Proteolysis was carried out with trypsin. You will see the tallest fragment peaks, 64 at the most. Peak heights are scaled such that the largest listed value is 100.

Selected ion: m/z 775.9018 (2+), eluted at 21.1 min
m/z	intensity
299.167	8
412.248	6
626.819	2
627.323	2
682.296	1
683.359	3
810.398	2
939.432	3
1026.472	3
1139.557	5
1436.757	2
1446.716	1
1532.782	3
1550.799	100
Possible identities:
  NALILSEKEENYK [70%]
  NALLLSEKEENYK [25%]
I/L variants: identical fragment masses.
Fragment assignments for the first candidate: 299.17 is b(3), 412.25 is b(4), 626.82 is y(10)^2+, 627.32 is y(10)^2+ isotope, 682.30 is y(5), 683.36 is y(11)^2+, 810.40 is y(6), 939.43 is y(7), 1026.47 is y(8), 1139.56 is y(9), 1436.76 is y(12), 1550.80 is precursor